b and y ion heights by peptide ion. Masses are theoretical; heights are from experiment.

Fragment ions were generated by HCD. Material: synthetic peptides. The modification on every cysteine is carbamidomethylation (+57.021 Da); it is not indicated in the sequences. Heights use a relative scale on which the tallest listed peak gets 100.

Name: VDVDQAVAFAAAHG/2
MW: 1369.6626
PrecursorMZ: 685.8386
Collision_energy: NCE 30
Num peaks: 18
213.098 67 y2
215.103 88 b2
284.135 27 y3
314.171 22 b3
355.172 25 y4
426.210 35 y5
429.198 26 b4
557.257 11 b5
573.278 49 y6
628.294 23 b6
644.315 100 y7
727.362 5 b7
743.383 75 y8
814.421 62 y9
942.479 18 y10
1057.506 40 y11
1156.575 10 y12
1271.601 5 y13

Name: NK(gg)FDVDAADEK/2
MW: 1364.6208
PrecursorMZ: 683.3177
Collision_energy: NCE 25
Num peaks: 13
147.113 8 y1
276.155 17 y2
357.188 48 b2
462.219 10 y4
504.257 18 b3
533.257 11 y5
626.296 33 y10++
648.284 18 y6
718.352 8 b5
862.379 33 y8
975.453 6 b8
1009.447 100 y9
1090.480 10 b9

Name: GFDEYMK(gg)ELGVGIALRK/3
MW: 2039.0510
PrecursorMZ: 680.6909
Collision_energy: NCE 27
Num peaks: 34
147.113 4 y1
205.097 37 b2
300.713 4 y5++
303.214 4 y2
320.124 37 b3
329.224 21 y6++
378.758 12 y7++
407.269 18 y8++
416.298 11 y3
449.167 17 b4
463.811 14 y9++
487.335 38 y4
528.332 8 y10++
557.729 1 b8++
600.419 17 y5
612.230 9 b5
642.782 2 b10++
649.401 30 y11++
657.441 94 y6
714.921 53 y12++
743.271 7 b6
756.509 12 y7
796.453 67 y13++
813.531 48 y8
860.974 39 y14++
918.488 100 y15++
926.615 10 y9
985.408 6 b7
1055.657 9 y10
1114.451 12 b8
1227.535 3 b9
1284.557 9 b10
1383.625 2 b11
1440.646 2 b12

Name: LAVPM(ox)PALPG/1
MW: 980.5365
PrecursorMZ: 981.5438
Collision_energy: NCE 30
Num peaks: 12
173.092 29 y2
185.128 10 b2
284.197 8 b3
286.176 16 y3
381.250 14 b4
454.266 100 y5
528.285 22 b5
625.338 22 b6
696.375 26 b7
698.354 91 y7
797.423 8 y8
809.459 50 b8

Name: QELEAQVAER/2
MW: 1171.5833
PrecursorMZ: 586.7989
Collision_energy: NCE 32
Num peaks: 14
175.119 20 y1
258.108 30 b2
304.162 10 y2
371.193 10 b3
375.199 41 y3
458.248 2 y8++
474.267 38 y4
500.235 2 b4
571.272 3 b5
602.326 44 y5
673.363 100 y6
802.405 69 y7
915.489 77 y8
1044.532 10 y9